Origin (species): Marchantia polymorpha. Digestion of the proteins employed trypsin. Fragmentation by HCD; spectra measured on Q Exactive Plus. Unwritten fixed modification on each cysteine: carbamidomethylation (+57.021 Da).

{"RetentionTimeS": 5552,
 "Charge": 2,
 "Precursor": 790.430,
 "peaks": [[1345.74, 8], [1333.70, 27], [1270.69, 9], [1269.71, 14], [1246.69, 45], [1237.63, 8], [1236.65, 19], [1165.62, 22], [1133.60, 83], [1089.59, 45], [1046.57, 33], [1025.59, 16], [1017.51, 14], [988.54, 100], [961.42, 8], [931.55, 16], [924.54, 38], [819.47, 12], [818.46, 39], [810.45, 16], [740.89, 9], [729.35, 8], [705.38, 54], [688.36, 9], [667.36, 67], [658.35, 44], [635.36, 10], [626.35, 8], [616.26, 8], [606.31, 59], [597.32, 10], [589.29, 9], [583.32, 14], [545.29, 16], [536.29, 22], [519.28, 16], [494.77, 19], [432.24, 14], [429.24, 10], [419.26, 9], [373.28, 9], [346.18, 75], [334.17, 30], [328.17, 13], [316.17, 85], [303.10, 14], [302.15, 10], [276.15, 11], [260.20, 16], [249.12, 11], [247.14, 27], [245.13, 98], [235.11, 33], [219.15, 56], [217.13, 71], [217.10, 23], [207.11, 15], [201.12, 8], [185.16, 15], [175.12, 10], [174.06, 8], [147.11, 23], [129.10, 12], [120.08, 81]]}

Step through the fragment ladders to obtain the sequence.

The 2+ precursor ion, m/z 790.430, has neutral mass 1578.845 Da.

The y series goes from the C-terminus, and its starting value is water plus a proton (19.018):
y1 147.11: +128.09 = K
y2 276.15: +129.04 = E
y? 432.24: +156.09 = possibly R, or G + V (order not shown)
y? 519.28: +87.04 = S
y? 606.31: +87.03 = S
y? 705.38: +99.07 = V
y? 818.46: +113.08 = L/I
y? 931.55: +113.09 = L/I
y? 1046.57: +115.02 = D
y? 1133.60: +87.03 = S
y? 1246.69: +113.09 = L/I
Gap from the last y ion to MH+: 333.16 = possibly F + W (order not shown)

b series, read from the N-terminus, starting from a proton (1.007):
b2 235.11: +234.10 = possibly A + Y, or F + S, or H + P (order not shown)
b3 334.17: +99.06 = V

What the steps support is (234.10 Da)VLSDLLVSS(156.09 Da)EK; they leave the rest open. L = Leu or Ile.

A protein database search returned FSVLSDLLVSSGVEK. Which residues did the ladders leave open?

234.10: FS, 234.100 by calculation
156.09: GV, 156.090 by calculation
Peptide mass: 1578.850 Da (calculated).

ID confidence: almost certain, 99%
Explained peaks:
* 147.11 = y1
* 276.15 = y2
* 432.24 = y4
* 519.28 = y5
* 606.31 = y6
* 705.38 = y7
* 818.46 = y8
* 931.55 = y9
* 1046.57 = y10
* 1133.60 = y11
* 1246.69 = y12
* 235.11 = b2
* 334.17 = b3
* 129.10 = y1-H2O
* 688.36 = y7-NH3
* 217.10 = b2-H2O
* 316.17 = b3-H2O
* 207.11 = a2
* 429.24 = internal LSDL
* 120.08 = imm. F